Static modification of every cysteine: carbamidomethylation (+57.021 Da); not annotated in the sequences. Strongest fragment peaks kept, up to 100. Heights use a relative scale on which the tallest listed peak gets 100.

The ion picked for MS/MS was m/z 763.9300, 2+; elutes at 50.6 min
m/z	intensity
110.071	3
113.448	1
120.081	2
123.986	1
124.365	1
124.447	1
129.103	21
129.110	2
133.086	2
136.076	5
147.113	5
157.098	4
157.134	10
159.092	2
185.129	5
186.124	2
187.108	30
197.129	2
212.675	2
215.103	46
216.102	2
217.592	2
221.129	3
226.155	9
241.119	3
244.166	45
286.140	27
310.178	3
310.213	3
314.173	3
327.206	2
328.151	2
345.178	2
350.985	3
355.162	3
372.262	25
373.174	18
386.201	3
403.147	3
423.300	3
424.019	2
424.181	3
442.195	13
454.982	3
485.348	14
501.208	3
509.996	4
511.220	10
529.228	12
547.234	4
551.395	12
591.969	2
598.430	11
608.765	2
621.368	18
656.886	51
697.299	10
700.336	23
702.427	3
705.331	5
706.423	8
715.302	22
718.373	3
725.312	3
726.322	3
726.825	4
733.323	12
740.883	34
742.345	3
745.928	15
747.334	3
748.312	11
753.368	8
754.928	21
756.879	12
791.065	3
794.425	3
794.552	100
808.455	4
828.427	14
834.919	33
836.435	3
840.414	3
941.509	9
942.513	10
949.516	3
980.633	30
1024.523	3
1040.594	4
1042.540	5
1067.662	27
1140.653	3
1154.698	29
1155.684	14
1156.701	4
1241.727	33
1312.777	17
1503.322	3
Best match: DVASSSWPVILKPK (0.90)
Modified residues: none
Elemental formula: C71H115N17O20
Monoisotopic mass: 1525.8504 Da
Precursor error: -3.3 ppm
Backbone bonds with an ion: 12 of 13
Peak identities: 147.113 -> y1 | 244.166 -> y2 | 372.262 -> y3 | 485.348 -> y4 | 598.430 -> y5 | 794.552 -> y7 | 980.633 -> y8 | 1067.662 -> y9 | 1154.698 -> y10 | 1241.727 -> y11 | 621.368 -> y11++ | 1312.777 -> y12 | 656.886 -> y12++ | 706.423 -> y13++ | 215.103 -> b2 | 286.140 -> b3 | 373.174 -> b4 | 547.234 -> b6 | 733.323 -> b7 | 129.103 -> y1-H2O | 226.155 -> y2-H2O | 355.162 -> b4-H2O | 442.195 -> b5-H2O | 529.228 -> b6-H2O | 715.302 -> b7-H2O | 1024.523 -> b10-H2O | 187.108 -> a2 | 345.178 -> a4 | 754.928 -> parent-H2O++ | 197.129 -> internal PV | 310.213 -> internal PVI | 423.300 -> internal PVIL | 551.395 -> internal PVILK | 159.092 -> imm. W

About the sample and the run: The material is from Homo sapiens. Peptides were fragmented with HCD.